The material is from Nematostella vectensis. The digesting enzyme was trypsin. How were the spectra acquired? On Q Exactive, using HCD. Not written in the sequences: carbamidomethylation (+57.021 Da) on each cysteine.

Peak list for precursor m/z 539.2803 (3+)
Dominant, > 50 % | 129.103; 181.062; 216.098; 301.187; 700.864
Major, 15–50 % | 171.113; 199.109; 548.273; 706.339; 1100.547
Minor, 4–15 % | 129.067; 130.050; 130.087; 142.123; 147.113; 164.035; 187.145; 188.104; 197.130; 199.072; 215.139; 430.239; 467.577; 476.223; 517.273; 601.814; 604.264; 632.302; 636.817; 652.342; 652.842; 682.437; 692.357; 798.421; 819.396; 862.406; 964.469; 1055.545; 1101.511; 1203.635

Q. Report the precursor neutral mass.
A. The calculation (m/z − 1.00728) × 3 returns 1614.819 Da.

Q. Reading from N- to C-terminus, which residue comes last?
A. Lysine, written K.

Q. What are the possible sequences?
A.
1) SQPTFEEDRPKPGK, probability 99%

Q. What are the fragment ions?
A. 129.10 = y1-H2O; 130.09 = y1-NH3; 147.11 = y1; 188.10 = a2; 199.07 = b2-NH3; 216.10 = b2; 301.19 = y3; 467.58 = y12^3+; 601.81 = y10^2+; 604.26 = internal-PTFEE; 652.34 = y11^2+; 652.84 = y11^2+ 13C; 682.44 = y6; 692.36 = y12-NH3^2+; 700.86 = y12^2+; 1055.55 = y9